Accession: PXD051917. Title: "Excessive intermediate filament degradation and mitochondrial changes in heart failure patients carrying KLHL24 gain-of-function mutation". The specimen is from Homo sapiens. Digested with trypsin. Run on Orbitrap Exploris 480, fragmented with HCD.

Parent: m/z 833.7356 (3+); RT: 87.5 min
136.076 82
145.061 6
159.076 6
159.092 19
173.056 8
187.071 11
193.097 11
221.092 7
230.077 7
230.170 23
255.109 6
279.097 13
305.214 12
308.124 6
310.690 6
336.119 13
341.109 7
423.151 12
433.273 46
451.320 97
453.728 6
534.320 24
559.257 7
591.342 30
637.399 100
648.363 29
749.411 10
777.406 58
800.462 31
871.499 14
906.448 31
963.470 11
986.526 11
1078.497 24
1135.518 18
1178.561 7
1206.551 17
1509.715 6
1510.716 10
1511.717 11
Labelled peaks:
- 451.320: y1 +K(+304.21)
- 637.399: y2 +W
- 800.462: y3 +Y
- 871.499: y4 +A
- 986.526: y5 +D
- 433.273: b1 +(+304.21)-Q
- 534.320: b2 +T
- 591.342: b3 +G
- 648.363: b4 +G
- 777.406: b5 +E
- 906.448: b6 +E
- 963.470: b7 +G
- 1078.497: b8 +D
- 1135.518: b9 +G
- 1206.551: b10 +A
- 310.690: y2-NH3^2
- 749.411: a5
- 1178.561: a10
- 145.061: int(SG)
- 159.076: int(TG)
- 173.056: int(GD)
- 187.071: int(GE)
- 193.097: int(GY-CO)
- 221.092: int(GY)
- 230.077: int(GDG)
- 279.097: int(YD)
- 308.124: int(SGY)
- 336.119: int(GYD)
- 423.151: int(SGYD)
- 136.076: Imm-Y
- 159.092: Imm-W
- 305.214: whole tag
Possible identities:
- (+304.21)-QTGGEEGDGASGYDAYWK(+304.21): 99%
Mods: a TMTpro tag on the N-terminus and a TMTpro tag on K18 | Calculated monoisotopic mass: 2498.1847 Da | Precursor mass error: +0.1 ppm | Backbone bonds with an ion: 15 of 17 | Organism: Homo sapiens | Order not shown by the fragments: S11-Y13